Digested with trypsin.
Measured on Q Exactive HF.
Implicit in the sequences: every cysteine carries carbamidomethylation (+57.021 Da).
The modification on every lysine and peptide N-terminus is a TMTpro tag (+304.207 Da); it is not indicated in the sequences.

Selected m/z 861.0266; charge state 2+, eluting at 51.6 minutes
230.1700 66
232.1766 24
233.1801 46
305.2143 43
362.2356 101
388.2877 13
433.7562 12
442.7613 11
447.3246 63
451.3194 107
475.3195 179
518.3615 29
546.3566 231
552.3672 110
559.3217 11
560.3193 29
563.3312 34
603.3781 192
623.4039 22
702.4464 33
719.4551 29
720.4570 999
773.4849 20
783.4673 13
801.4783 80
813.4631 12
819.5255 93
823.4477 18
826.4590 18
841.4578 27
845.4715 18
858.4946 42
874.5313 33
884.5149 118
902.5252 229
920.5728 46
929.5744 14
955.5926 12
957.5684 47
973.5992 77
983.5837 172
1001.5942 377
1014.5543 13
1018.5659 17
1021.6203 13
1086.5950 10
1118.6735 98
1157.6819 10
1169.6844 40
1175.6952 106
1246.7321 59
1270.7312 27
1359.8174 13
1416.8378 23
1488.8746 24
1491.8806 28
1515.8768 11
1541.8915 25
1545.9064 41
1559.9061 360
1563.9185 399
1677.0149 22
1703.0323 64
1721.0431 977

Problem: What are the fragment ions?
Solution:
  451.3194 y1 +K
  552.3672 y2 +T
  623.4039 y3 +A
  720.4570 y4 +P
  819.5255 y5 +V
  920.5728 y6 +T
  1021.6203 y7 +T
  1118.6735 y8 +P
  1175.6952 y9 +G
  1246.7321 y10 +A
  1359.8174 y11 +L
  362.2356 b1 +G
  475.3195 b2 +L
  546.3566 b3 +A
  603.3781 b4 +G
  801.4783 b6 +PT
  902.5252 b7 +T
  1001.5942 b8 +V
  1169.6844 b10 +PA
  1270.7312 b11 +T
  702.4464 y4-H2O
  1157.6819 y9-H2O
  783.4673 b6-H2O
  884.5149 b7-H2O
  983.5837 b8-H2O
  447.3246 a2
  518.3615 a3
  773.4849 a6
  874.5313 a7
  973.5992 a8
  1721.0431 p
  305.2143 cleaved tag

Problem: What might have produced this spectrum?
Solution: GLAGPTTVPATK
Reliability: high, 99%

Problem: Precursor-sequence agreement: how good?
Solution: The error is +0.4 ppm relative to the theoretical m/z of 861.0263.